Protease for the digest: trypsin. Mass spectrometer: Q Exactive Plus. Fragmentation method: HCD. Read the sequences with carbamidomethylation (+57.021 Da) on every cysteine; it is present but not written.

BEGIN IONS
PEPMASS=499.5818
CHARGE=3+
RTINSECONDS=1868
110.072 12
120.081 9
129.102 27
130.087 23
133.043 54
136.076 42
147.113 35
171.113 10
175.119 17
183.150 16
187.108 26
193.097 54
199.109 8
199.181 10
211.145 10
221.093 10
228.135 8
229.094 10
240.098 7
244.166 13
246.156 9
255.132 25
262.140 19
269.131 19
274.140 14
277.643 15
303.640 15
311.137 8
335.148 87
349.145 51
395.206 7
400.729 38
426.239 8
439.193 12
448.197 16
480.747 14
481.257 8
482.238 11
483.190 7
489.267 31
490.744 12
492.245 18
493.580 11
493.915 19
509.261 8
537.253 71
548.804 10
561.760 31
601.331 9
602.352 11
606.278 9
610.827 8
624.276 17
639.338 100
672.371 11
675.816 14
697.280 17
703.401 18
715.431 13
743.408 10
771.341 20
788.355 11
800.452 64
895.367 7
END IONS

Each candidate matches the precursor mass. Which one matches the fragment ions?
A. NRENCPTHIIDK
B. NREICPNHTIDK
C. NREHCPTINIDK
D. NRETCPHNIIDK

(C)

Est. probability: 99%
Peak annotations: 537.253 [b4] | 800.452 [y7] | 133.043 [immonium C(cam)] | 349.145 [b5++] | 400.729 [y7++] | 147.113 [y1] | 489.267 [y4] | 561.760 [b9++] | 129.102 [y1-H2O] | 130.087 [y1-NH3] | 262.140 [y2] | 269.131 [b4++] | 493.915 [precursor-H2O+++ isotope] | 703.401 [y6] | 697.280 [b5] | 448.197 [b7++] | 675.816 [b11++] | 480.747 [y8++] | 110.072 [immonium H] | 439.193 [b7-H2O++] | 602.352 [y5] | 493.580 [precursor-H2O+++] | 509.261 [a4] | 426.239 [internal-PTIN]